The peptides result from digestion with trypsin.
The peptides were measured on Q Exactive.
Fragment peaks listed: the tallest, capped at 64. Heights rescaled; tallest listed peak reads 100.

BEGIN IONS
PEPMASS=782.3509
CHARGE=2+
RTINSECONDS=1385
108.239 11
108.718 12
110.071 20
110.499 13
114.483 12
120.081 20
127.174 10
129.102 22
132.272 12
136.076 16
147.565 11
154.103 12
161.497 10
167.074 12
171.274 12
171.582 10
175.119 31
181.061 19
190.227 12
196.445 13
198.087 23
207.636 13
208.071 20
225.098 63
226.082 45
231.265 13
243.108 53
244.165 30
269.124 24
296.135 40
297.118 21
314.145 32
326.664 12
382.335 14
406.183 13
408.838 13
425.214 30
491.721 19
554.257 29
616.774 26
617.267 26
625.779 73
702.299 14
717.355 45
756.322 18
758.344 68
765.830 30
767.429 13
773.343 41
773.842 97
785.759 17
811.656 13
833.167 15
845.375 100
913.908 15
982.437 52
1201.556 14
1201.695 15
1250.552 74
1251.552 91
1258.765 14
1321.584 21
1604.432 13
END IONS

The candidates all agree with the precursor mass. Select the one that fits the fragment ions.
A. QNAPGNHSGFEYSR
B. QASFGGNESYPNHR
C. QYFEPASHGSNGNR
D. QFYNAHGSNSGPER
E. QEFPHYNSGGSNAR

A, namely QNAPGNHSGFEYSR.

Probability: 99%
Fragment annotation:
immonium H: 110.071
immonium F: 120.081
immonium Y: 136.076
y1: 175.119
b2-H2O: 225.098
b2-NH3: 226.082
b2: 243.108
internal PGN: 269.124
b3-H2O: 296.135
b3-NH3: 297.118
b3: 314.145
internal PGNH: 406.183
y3: 425.214
y8++: 491.721
y4: 554.257
y11-H2O++: 616.774
y11-NH3++: 617.267
y11++: 625.779
b7-NH3: 702.299
y6: 758.344
p-H2O++: 773.343
p-NH3++: 773.842
y7: 845.375
y8: 982.437
y11: 1250.552
y11 isotope: 1251.552
y12: 1321.584